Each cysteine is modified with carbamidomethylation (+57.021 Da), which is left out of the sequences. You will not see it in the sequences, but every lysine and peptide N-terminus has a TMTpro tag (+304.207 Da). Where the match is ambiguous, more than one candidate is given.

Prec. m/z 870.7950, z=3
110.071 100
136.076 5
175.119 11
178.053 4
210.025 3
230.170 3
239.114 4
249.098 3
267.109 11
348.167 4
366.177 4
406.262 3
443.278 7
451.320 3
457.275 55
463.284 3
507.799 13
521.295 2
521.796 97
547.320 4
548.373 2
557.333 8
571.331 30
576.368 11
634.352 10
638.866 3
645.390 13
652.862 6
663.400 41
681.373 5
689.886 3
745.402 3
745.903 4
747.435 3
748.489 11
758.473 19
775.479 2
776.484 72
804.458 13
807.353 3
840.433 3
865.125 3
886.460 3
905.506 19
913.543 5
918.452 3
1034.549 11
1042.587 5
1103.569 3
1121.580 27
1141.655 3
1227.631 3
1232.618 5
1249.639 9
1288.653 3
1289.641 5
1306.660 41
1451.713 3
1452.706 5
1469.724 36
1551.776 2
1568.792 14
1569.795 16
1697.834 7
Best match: TGLSIHEVYGQSETGISSATLR [99%]
Modified residues: only the fixed ones | Precursor mass error: +0.4 ppm | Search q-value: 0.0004 | Protein's organism: Mus musculus | Observed mass: 2609.363 Da | Order not fixed by the main ion series: S18-L21
Annotation:
* 175.12 = y1 +R
* 547.32 = y5
* 634.35 = y6 +S
* 747.44 = y7 +I
* 804.46 = y8 +G
* 905.51 = y9 +T
* 1034.55 = y10 +E
* 1121.58 = y11 +S
* 1249.64 = y12 +Q
* 1306.66 = y13 +G
* 1469.72 = y14 +Y
* 1568.79 = y15 +V
* 1697.83 = y16 +E
* 406.26 = b1 +T
* 463.28 = b2 +G
* 576.37 = b3 +L
* 663.40 = b4 +S
* 776.48 = b5 +I
* 913.54 = b6 +H
* 457.28 = b6^2+
* 1042.59 = b7 +E
* 521.80 = b7^2+
* 1141.66 = b8 +V
* 571.33 = b8^2+
* 652.86 = b9^2+ +Y
* 681.37 = b10^2+ +G
* 745.40 = b11^2+ +Q
* 1103.57 = y11-H2O
* 1232.62 = y12-NH3
* 1288.65 = y13-H2O
* 1289.64 = y13-NH3
* 1451.71 = y14-H2O
* 1452.71 = y14-NH3
* 1551.78 = y15-NH3
* 645.39 = b4-H2O
* 758.47 = b5-H2O
* 548.37 = a3
* 748.49 = a5
* 865.13 = prec-NH3^3+
* 239.11 = int. HE-CO
* 249.10 = int. HE-H2O
* 267.11 = int. HE
* 348.17 = int. HEV-H2O
* 366.18 = int. HEV
* 110.07 = H immonium
* 136.08 = Y immonium
* 745.90 = b11^2+ iso1
* 1569.80 = y15 iso1

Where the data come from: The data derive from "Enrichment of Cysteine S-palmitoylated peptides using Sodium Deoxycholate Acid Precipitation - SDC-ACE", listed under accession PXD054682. The study's record names Acyrthosiphon pisum and Mus musculus. Sample conditions: material: tissue membrane protein fraction (pooled TMT mix of six tissues); tmt channels: kidney, heart, brain, liver, brown adipose tissue, white adipose tissue (2 replicates each), tissue mixture; extract: SDC-ACE enriched de-palmitoylated peptides; method: TMTpro labelling, high pH RP fractionation, Orbitrap Exploris 480, HCD; fraction: high pH fraction 04. The protein sample was treated with trypsin for digestion. How were the ions fragmented? By HCD.